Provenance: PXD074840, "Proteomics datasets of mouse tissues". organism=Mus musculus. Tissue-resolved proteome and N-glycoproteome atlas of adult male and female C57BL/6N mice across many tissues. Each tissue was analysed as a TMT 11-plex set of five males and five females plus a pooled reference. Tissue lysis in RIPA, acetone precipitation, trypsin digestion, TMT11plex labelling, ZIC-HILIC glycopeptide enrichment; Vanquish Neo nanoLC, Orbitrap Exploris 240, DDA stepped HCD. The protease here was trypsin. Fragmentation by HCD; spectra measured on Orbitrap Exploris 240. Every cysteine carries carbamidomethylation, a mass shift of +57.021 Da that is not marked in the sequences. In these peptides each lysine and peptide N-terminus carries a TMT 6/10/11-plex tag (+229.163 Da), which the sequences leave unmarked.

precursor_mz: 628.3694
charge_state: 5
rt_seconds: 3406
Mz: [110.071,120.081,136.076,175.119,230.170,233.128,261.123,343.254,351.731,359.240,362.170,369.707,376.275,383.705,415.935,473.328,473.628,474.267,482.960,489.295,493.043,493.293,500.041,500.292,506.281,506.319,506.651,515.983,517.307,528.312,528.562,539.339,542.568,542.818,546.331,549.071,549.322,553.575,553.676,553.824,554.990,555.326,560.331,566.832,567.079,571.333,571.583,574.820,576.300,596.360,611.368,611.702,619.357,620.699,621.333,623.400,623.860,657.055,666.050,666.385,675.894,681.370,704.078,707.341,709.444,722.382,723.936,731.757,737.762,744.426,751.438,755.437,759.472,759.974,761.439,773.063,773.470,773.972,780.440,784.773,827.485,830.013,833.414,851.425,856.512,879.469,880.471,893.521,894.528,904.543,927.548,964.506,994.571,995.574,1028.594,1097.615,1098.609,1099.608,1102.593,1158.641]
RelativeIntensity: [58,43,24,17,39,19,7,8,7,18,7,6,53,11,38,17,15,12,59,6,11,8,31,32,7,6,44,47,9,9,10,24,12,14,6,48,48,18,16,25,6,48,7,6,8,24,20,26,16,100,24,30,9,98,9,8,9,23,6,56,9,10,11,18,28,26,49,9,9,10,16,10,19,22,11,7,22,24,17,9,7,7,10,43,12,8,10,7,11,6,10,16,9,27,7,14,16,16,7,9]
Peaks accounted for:
596.36,y3
620.70,b11^3
110.07,imm(H)
666.39,b12^3
376.28,y1
555.33,b9^3
120.08,imm(F)
230.17,cleaved tag
709.44,y4
574.82,b6^2
539.34,y2
136.08,imm(Y)
856.51,y5
761.44,b15^3
704.08,b13^3
927.55,y6
619.36,int PVHLTA
737.76,b14^3
517.31,b5^2
1028.59,y7
Possible peptides:
- SFPKDDASKPVHLTAFLGYK	0.99
Mods: only the fixed ones
Precursor error: +0.3 ppm
Matched intensity: 34%
Backbone bonds with an ion: 12 of 19
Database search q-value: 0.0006
Residues the ladder does not order: S1-D5, A7-K9, P10-V11